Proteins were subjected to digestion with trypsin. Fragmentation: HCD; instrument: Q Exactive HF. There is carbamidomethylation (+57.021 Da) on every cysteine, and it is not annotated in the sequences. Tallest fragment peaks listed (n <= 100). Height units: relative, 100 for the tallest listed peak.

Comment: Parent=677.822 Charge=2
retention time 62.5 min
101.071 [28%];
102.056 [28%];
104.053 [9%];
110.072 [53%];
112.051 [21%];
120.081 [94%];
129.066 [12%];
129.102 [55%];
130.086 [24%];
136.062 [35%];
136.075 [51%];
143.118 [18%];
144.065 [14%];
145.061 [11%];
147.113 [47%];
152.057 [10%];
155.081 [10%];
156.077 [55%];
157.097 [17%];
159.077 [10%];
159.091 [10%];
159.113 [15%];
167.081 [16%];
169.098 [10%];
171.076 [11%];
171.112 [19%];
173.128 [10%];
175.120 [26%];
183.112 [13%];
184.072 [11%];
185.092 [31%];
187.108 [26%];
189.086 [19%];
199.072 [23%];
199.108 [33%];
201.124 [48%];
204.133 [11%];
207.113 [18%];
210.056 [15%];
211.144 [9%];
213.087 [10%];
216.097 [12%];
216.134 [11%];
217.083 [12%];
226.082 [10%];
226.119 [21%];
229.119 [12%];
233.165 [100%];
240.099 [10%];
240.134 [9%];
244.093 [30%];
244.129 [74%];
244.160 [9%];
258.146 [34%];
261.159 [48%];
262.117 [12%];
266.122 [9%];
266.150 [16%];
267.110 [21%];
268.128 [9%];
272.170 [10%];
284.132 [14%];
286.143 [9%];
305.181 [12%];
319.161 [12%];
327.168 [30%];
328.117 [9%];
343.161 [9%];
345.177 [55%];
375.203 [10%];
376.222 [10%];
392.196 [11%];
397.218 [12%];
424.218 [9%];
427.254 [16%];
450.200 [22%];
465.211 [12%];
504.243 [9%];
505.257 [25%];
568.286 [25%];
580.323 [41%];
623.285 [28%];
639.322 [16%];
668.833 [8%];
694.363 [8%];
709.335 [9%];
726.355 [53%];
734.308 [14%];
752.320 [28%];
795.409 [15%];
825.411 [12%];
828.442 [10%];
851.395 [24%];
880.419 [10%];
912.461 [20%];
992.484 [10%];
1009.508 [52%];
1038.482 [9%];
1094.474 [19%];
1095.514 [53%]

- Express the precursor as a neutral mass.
  1353.629 Da, found by subtracting 1.00728 from the m/z and multiplying the difference by 2.

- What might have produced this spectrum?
  LFNEVEGTCTGK (99%)

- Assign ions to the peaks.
  102.056 imm. E
120.081 imm. F
129.102 y1-18
130.086 y1-17
147.113 y1
187.108 y2-17
204.133 y2
233.165 a2
261.159 b2
305.181 y3
343.161 NEV internal
375.203 b3
465.211 y4
504.243 b4
623.285 y6
734.308 y7-18
752.320 y7
851.395 y8
1094.474 y10